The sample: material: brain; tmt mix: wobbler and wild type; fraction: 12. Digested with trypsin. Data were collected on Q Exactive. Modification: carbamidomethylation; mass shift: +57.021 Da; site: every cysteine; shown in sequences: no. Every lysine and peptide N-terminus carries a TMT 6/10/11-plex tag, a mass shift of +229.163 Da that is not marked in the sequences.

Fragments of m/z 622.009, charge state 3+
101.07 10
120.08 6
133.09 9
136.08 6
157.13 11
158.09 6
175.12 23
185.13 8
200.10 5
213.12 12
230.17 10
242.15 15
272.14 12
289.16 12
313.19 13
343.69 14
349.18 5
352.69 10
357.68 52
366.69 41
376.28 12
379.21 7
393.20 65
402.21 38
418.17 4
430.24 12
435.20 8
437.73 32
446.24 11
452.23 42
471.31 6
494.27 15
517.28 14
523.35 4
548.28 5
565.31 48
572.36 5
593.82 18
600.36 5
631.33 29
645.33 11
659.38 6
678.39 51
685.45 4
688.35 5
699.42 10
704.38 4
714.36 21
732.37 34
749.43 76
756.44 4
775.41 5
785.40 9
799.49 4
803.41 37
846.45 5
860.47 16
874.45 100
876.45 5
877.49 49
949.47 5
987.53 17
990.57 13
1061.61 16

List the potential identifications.
1. TDANTAALQAILYNR, 99%

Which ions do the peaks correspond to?
y1 = 175.12, y2 = 289.16, y3 = 452.23, y4 = 565.31, y5 = 678.39, y6 = 749.43, y7 = 877.49, y8 = 990.57, y9 = 1061.61, b2 = 446.24, b3 = 517.28, b4 = 631.33, b5 = 732.37, b6 = 803.41, b7 = 874.45, b8 = 987.53, y1-17 = 158.09, y2-17 = 272.14, y3-17 = 435.20, y4-17 = 548.28, y7-17 = 860.47, b5-18 = 714.36, b6-18 = 785.40, a6 = 775.41, a7 = 846.45, internal AL-28 = 157.13, internal AL = 185.13, internal QA = 200.10, internal LQ = 242.15, internal ALQ = 313.19, imm Q = 101.07, imm Y = 136.08, intact tag = 230.17

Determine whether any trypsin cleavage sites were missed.
Zero.

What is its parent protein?
NADH-ubiquinone oxidoreductase chain 5 (Mtnd5, P03921), residues 162 to 176; it is shared, with other genes numbering 2.

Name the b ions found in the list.
b2, b3, b4, b5, b6, b7 and b8.